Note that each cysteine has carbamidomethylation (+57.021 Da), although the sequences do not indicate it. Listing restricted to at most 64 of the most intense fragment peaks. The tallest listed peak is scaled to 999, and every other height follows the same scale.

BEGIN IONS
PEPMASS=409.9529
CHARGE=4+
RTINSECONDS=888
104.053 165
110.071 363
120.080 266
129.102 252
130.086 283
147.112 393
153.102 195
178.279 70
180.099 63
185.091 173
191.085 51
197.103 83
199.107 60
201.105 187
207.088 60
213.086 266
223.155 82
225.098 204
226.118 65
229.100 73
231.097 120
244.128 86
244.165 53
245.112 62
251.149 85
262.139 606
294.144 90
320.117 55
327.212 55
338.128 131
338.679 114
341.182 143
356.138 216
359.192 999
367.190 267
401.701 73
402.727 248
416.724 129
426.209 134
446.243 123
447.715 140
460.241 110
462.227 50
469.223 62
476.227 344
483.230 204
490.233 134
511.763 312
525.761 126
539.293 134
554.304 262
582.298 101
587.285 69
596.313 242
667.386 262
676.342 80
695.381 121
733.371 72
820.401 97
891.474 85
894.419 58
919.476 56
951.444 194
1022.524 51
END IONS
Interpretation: MSHLGRPDGVPMPDK [0.99]
Modifications: none | Theoretical neutral mass: 1635.7861 Da | Precursor error: -2.2 ppm | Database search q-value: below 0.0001
Fragment assignments:
- 104.053: Imm-M
- 110.071: Imm-H
- 129.102: y1-H2O
- 130.086: y1-NH3
- 147.112: y1
- 180.099: y3²⁺
- 185.091: PD-CO internal
- 191.085: a2
- 197.103: SH-CO internal
- 201.105: PM-CO internal
- 207.088: SH-H2O internal
- 213.086: PD internal
- 223.155: HL-CO internal
- 225.098: SH internal
- 229.100: PM internal
- 244.128: y2-H2O
- 245.112: y2-NH3
- 251.149: HL internal
- 262.139: y2
- 294.144: y5²⁺
- 327.212: LGR internal
- 338.128: b3-H2O
- 341.182: y3-H2O
- 356.138: b3
- 359.192: y3
- 426.209: GRPD internal
- 447.715: b8²⁺
- 469.223: b4
- 476.227: b9²⁺
- 490.233: y4
- 525.761: b10²⁺
- 587.285: y5
- 894.419: b8
- 951.444: b9

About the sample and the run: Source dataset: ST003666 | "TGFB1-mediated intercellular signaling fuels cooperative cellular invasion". This one is from Homo sapiens. enzyme=trypsin. The spectra come from Thermo Orbitrap Fusion Lumos Tribrid, and fragmentation was by HCD.